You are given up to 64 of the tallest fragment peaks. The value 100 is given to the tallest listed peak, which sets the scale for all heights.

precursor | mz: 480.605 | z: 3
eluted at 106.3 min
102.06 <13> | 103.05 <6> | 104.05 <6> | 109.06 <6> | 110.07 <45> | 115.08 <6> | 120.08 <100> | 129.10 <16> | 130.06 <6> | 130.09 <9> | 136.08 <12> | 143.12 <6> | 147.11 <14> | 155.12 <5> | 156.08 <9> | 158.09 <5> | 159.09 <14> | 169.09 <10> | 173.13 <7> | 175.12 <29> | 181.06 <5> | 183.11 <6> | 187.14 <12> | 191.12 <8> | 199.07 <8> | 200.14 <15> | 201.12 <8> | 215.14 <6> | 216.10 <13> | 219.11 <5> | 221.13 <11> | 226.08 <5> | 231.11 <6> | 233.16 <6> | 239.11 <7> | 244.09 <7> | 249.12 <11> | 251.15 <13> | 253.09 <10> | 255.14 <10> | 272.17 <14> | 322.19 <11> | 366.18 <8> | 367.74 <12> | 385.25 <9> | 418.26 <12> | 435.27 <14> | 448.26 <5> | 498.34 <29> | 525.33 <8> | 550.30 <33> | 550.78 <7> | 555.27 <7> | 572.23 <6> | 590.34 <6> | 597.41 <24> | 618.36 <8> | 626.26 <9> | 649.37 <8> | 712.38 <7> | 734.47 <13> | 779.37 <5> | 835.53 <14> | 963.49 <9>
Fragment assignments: y1 +R (175.12), y2 +P (272.17), y3 +I (385.25), y4 +L (498.34), y5 +V (597.41), y6 +H (734.47), y6^2+ (367.74), y7^2+ +T (418.26), y9^2+ +TI (525.33), b2 +NE (244.09), y1-17 (158.09), y2-17 (255.14), b2-18 (226.08), a2 (216.10), internal TI-28 (187.14), internal TI (215.14), internal FT-28 (221.13), internal FT-18 (231.11), internal TH (239.11), internal FT (249.12), imm(E) (102.06), imm(H) (110.07), imm(F) (120.08)
Potential peptides: {"NEFTITHVLIPR": "confident, 99%"}
Chemical formula: C66H106N18O18; Calculated mass: 1438.7932 Da; Intensity explained: 52%; Protein match: STAM-binding protein (Stambp, Q9CQ26); Location: 292-303; Taxon: Mus musculus; Stretches of unproven order: N1-E2, T4-I5
Probable co-eluting peptide: NLLHQDAVDLFR, charge 3, m/z 480.92; its peaks: y2 (322.19), y3 (435.27), y4 (550.30), y5 (649.37), y8 (963.49)

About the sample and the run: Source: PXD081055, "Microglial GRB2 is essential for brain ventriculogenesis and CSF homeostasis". Sample organism: Mus musculus. Proteins were subjected to digestion with trypsin. Note that the data were acquired on Q Exactive Plus with HCD fragmentation.